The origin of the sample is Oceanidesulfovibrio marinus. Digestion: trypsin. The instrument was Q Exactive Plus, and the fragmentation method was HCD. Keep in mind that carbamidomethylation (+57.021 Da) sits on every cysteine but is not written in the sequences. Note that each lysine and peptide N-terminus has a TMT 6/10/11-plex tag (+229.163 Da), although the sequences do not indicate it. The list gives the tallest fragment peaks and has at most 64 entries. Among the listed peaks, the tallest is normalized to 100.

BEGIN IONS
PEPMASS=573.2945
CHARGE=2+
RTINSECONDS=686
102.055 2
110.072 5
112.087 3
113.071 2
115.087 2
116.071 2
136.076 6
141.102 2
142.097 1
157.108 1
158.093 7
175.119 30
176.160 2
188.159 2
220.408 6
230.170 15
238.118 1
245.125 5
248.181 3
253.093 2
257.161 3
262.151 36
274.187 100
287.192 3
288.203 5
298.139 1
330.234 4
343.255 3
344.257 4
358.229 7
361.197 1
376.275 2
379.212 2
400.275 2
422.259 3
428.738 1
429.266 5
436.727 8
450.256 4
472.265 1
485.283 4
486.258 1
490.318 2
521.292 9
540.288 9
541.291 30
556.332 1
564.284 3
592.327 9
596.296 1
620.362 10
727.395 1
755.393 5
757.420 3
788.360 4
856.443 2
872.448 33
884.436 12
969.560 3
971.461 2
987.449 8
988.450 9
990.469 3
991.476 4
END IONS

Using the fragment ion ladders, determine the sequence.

The precursor m/z of 573.2945 at charge 2+ translates to a neutral mass of 1144.574 Da.

The y-ion series, read from the C-terminus, with a start of 19.018 (water plus a proton):
y1 175.119: +156.101 = R
y2 262.151: +87.032 = S
y? 788.360: +526.209 = residues not identified by this step
Last y -> MH+ (whole peptide): 357.22 = Q with the terminal +229.16

The b-ion series, read from the N-terminus, with a start of 1.007 (one proton):
b1 358.229: +357.222 = Q with the terminal +229.16
b2 429.266: +71.037 = A
b3 592.327: +163.061 = Y
b4 755.393: +163.066 = Y
b5 884.436: +129.043 = E
b6 971.461: +87.025 = S
MH+ less water exceeds the last b ion by 156.11, corresponding to R

Match: QAYYESR, calculated mass 1144.572 Da.

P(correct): 99%
Peaks accounted for: {"imm. E": 102.06, "imm. R-NH3": 112.09, "imm. Y": 136.08, "y1-H2O": 157.11, "y1-NH3": 158.09, "y1": 175.12, "whole tag": 230.17, "y2-NH3": 245.13, "y2": 262.15, "a1": 330.23, "b1": 358.23, "b2": 429.27, "precursor-H2O++": 564.28, "b3": 592.33, "a4": 727.40, "b4": 755.39, "y6": 788.36, "a5": 856.44, "b5": 884.44, "b6": 971.46}
Another precursor seems to contribute: GYAVHDVR, 2+, precursor 573.32. Ions: y2 274.19, b2 450.26, b3 521.29, b4 620.36, b5 757.42, b6 872.45